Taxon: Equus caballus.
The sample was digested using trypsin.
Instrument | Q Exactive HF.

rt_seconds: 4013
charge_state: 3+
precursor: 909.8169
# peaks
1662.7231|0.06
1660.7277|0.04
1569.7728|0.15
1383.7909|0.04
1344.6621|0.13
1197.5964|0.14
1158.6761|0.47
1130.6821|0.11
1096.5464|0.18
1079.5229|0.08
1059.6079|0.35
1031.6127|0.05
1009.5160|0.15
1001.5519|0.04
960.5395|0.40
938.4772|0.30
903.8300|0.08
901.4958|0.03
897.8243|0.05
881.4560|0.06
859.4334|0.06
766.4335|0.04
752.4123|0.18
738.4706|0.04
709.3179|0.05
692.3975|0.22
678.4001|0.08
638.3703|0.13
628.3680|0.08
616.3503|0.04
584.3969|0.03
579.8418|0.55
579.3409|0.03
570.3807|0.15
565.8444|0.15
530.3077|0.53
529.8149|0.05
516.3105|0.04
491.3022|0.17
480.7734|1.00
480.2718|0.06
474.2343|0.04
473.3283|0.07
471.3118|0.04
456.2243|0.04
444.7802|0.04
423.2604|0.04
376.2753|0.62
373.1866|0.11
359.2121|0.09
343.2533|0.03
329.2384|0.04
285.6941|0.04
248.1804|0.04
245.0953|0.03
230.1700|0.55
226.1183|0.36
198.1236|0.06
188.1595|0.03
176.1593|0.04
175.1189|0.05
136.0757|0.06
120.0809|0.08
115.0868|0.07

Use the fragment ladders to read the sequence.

The precursor, m/z 909.8169 with charge state 3+, has neutral mass 2726.429 Da.

y series read C-terminus first; origin at water plus a proton (19.018):
y1 376.2753: +357.2575 = K(+229.16)
y2 491.3022: +115.0269 = D
y3 638.3703: +147.0681 = F
y4 752.4123: +114.0420 = N
y5 881.4560: +129.0437 = E
y6 938.4772: +57.0212 = G
y7 1009.5160: +71.0388 = A
y8 1096.5464: +87.0304 = S
y9 1197.5964: +101.0500 = T
y10 1344.6621: +147.0657 = F
y12 1569.7728: +225.1107 = maybe P + Q; order not shown
Interval from the last y ion to the full peptide (MH+): 1157.66 = a gap of unknown composition

b series from the N-terminal end, starting value H+ (1.007):
b1 359.2121: +358.2048 = E with the terminal +229.16
b ion 960.5395: +601.3274 = a gap of unknown composition
b ion 1059.6079: +99.0684 = V
b ion 1158.6761: +99.0682 = V
b ion 1383.7909: +225.1148 = maybe P + Q; order not shown

The steps fix (tmt)-E<601.3274>VV<225.1148>FTSAGENFDK(tmt), where a mass stands for residues that they leave open.

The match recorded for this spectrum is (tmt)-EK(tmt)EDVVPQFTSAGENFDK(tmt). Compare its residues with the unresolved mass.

The gap of 601.3274 is K(tmt)ED, calculated 601.327.
The gap of 225.1148 is PQ, calculated 225.111.
Peptide mass: 2726.437 Da (calculated).

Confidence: 99%
Fragment ions:
480.7734: b4++
376.2753: y1
579.8418: b6++
230.1700: cleaved tag
530.3077: b5++
1158.6761: b6
960.5395: b4
226.1183: int(PQ)
1059.6079: b5
938.4772: y6
692.3975: b8++
1096.5464: y8
752.4123: y4
491.3022: y2
1569.7728: y12
1009.5160: y7
1197.5964: y9
1344.6621: y10
638.3703: y3
1130.6821: a6
373.1866: int(PQF)
359.2121: b1
1079.5229: y8-NH3
628.3680: b7++
120.0809: immonium F
198.1236: int(PQ-CO)
881.4560: y5
1031.6127: a5
423.2604: b3++
1383.7909: b8
474.2343: int(PQFT)